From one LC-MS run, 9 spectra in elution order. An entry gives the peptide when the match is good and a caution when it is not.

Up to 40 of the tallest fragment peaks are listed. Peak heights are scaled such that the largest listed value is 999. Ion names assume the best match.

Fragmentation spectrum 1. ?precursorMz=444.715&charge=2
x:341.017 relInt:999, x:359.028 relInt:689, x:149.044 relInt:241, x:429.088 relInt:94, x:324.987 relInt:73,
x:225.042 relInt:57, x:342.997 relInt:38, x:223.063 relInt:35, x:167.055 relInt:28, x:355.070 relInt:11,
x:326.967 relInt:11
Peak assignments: no ion series assigned
Ranked matches:
#1 HGDPTFSK | 0.60

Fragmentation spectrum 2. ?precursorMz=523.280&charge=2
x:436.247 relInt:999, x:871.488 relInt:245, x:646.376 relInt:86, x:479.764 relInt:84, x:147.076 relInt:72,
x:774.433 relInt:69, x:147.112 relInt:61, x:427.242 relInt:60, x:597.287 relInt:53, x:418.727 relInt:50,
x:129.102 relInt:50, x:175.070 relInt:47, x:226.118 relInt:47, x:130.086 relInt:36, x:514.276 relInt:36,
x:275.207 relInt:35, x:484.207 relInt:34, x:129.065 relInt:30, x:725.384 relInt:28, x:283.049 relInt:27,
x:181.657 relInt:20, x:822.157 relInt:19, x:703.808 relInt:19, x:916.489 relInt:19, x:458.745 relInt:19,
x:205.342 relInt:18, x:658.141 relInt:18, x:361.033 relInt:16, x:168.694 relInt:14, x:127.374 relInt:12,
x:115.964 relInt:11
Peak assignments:
  147.112 y1 +K
  275.207 y2 +K
  646.376 y5 +EEI
  774.433 y6 +Q
  871.488 y7 +P
  436.247 y7++
  479.764 y8++ +S
  175.070 b2 +SS
  129.102 y1-H2O
  130.086 y1-NH3
  427.242 y7-H2O++
  147.076 a2
  514.276 parent-H2O++
  226.118 int(PQ)
  597.287 int(PQEEI)
  725.384 int(PQEEIK)
Ranked matches:
#1 SSPQEEIKK | 0.99
Elemental formula: C44H76N12O17
Monoisotopic mass: 1044.5451 Da
Order not shown by the fragments: E5-I7

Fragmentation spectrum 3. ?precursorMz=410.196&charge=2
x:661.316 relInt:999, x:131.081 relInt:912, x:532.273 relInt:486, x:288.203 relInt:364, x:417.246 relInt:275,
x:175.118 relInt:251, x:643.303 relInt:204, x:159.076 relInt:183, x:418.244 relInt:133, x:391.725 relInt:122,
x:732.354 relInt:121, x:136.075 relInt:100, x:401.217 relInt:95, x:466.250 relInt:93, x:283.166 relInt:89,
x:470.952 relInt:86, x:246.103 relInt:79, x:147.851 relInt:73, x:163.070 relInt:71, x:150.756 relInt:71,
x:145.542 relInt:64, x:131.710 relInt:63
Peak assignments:
  175.118 y1 +R
  288.203 y2 +L
  417.246 y3 +E
  532.273 y4 +D
  661.316 y5 +E
  732.354 y6 +A
  159.076 b2 +SA
  643.303 y5-H2O
  131.081 a2
Ranked matches:
#1 SAEDELR | 0.99
Elemental formula: C32H54N10O15
Monoisotopic mass: 818.3770 Da
Order not shown by the fragments: none

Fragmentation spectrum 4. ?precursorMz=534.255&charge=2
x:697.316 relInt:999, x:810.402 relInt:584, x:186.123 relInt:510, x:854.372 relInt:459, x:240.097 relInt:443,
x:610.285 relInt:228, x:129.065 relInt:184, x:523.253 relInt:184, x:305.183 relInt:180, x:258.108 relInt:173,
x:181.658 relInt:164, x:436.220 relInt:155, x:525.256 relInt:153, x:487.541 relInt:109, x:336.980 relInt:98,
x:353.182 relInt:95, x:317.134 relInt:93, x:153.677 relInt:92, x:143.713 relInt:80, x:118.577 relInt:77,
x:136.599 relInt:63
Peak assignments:
  305.183 y3 +GTK
  436.220 y4 +M
  523.253 y5 +S
  610.285 y6 +S
  697.316 y7 +S
  810.402 y8 +I
  258.108 b2 +EQ
  240.097 b2-H2O
  353.182 b3-H2O
Ranked matches:
#1 EQISSSMGTK | 0.99
Elemental formula: C42H74N12O18S
Monoisotopic mass: 1066.4965 Da
Order not shown by the fragments: E1-Q2, G8-K10

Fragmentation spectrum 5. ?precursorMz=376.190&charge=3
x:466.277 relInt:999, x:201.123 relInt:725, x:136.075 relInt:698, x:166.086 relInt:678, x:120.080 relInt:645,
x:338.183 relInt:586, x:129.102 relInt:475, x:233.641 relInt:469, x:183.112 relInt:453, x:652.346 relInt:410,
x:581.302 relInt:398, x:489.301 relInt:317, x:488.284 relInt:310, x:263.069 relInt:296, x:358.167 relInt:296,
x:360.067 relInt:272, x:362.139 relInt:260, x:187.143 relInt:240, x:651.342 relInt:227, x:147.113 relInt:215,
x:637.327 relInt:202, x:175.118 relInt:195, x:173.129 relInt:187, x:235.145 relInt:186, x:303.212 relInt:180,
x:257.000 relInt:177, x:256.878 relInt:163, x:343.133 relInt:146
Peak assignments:
  147.113 y1 +K
  303.212 y2 +R
  466.277 y3 +Y
  233.641 y3++
  581.302 y4 +D
  652.346 y5 +A
  362.139 b3 +VM[Oxidation]D
  129.102 y1-H2O
  183.112 b2-CH4SO
  136.075 Imm-Y
Ranked matches:
#1 VM[Oxidation]DLADYRK | 0.99
Elemental formula: C48H79N13O16S
Monoisotopic mass: 1125.5488 Da
Order not shown by the fragments: V1-D3

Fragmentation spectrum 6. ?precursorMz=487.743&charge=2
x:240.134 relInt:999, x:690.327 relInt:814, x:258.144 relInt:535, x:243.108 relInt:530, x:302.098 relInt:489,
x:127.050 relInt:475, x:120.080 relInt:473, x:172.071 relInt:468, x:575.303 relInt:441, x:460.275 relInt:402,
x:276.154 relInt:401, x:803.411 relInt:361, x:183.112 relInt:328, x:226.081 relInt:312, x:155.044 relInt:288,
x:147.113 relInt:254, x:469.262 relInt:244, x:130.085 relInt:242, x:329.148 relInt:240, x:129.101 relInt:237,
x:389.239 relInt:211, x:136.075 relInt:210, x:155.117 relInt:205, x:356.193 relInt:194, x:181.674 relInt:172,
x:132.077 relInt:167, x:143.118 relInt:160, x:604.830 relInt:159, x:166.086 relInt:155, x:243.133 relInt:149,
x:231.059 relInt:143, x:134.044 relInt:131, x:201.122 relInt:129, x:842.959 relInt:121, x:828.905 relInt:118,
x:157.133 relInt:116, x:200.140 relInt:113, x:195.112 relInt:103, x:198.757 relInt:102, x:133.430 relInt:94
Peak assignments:
  147.113 y1 +K
  276.154 y2 +E
  389.239 y3 +L
  460.275 y4 +A
  575.303 y5 +D
  690.327 y6 +D
  803.411 y7 +I
  172.071 b2 +GN
  129.101 y1-H2O
  130.085 y1-NH3
  258.144 y2-H2O
  155.044 b2-NH3
  302.098 int(DDA)
Ranked matches:
#1 GNIDDALEK | 0.99
Elemental formula: C40H67N11O17
Monoisotopic mass: 973.4716 Da
Order not shown by the fragments: G1-N2

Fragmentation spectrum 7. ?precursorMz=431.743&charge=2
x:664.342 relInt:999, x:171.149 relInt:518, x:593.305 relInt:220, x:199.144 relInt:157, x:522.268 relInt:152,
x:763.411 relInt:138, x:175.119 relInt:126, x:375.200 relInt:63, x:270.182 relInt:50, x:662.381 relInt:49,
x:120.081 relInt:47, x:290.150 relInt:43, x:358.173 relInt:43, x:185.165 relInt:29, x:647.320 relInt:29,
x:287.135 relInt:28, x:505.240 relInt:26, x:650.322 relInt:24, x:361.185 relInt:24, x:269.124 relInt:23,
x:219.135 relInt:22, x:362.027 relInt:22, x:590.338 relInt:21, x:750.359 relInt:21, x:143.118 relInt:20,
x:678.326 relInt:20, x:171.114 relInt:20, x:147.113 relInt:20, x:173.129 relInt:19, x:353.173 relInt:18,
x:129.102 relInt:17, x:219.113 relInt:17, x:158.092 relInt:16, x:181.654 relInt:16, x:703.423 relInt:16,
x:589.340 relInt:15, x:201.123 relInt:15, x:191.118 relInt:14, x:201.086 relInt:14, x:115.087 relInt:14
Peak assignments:
  175.119 y1 +R
  375.200 y3 +AE
  522.268 y4 +F
  593.305 y5 +A
  664.342 y6 +A
  763.411 y7 +V
  199.144 b2 +VV
  270.182 b3 +A
  158.092 y1-NH3
  287.135 y2-NH3
  358.173 y3-NH3
  505.240 y4-NH3
  647.320 y6-NH3
  171.149 a2
  143.118 int(VA-CO)
  171.114 int(VA)
  191.118 int(AF-CO)
  201.086 int(AE)
  219.113 int(AF)
  290.150 int(AAF)
  361.185 int(AAFA)
  120.081 Imm-F
Ranked matches:
#1 VVAAFAER | 0.99
Elemental formula: C39H63N11O11
Monoisotopic mass: 861.4709 Da
Order not shown by the fragments: A6-E7

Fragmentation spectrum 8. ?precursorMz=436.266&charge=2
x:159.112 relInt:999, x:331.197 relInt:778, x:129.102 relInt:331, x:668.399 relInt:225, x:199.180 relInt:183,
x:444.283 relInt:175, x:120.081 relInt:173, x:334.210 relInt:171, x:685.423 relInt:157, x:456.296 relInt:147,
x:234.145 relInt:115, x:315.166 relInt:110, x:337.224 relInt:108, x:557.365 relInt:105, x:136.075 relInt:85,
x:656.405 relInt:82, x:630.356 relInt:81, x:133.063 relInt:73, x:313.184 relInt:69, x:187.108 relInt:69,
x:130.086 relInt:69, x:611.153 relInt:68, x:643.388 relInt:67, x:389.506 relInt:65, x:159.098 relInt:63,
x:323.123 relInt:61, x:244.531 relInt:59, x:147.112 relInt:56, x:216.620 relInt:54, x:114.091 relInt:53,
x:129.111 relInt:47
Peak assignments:
  147.112 y1 +K
  234.145 y2 +S
  331.197 y3 +P
  444.283 y4 +L
  557.365 y5 +I
  685.423 y6 +Q
  187.108 b2 +SV
  315.166 b3 +Q
  129.102 y1-H2O
  130.086 y1-NH3
  313.184 y3-H2O
  668.399 y6-NH3
  334.210 y6-H2O++
  159.112 a2
Ranked matches:
#1 SVQILPSK | 0.99
Elemental formula: C39H70N10O12
Monoisotopic mass: 870.5175 Da
Order not shown by the fragments: S1-V2

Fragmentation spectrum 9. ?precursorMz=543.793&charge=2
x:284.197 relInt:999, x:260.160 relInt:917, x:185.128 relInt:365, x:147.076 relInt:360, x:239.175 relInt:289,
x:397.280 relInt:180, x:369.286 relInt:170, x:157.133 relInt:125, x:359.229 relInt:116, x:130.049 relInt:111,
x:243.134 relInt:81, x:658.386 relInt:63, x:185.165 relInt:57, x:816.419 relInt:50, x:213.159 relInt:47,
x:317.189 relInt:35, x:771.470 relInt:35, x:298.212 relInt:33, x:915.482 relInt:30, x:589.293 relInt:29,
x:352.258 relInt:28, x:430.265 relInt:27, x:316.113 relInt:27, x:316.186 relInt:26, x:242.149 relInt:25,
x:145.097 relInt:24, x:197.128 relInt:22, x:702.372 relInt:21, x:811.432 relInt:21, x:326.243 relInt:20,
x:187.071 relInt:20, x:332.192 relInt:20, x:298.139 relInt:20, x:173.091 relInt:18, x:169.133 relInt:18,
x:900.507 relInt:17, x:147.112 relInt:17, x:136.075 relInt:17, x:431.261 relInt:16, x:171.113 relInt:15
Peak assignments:
  147.112 y1 +K
  332.192 y3 +GQ
  431.261 y4 +V
  658.386 y6 +IN
  771.470 y7 +L
  900.507 y8 +E
  187.071 b2 +AD
  316.113 b3 +E
Ranked matches:
#1 ADELINVGQK | 0.90
Elemental formula: C46H79N13O17
Monoisotopic mass: 1085.5717 Da
Order not shown by the fragments: A1-D2, I5-N6, G8-Q9

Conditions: The sample was taken from Arabidopsis thaliana. Recorded for this sample: material: leaf; extract: anti-GFP immunoprecipitate, on-bead tryptic digest. enzyme=trypsin. Acquisition was done on LTQ Orbitrap.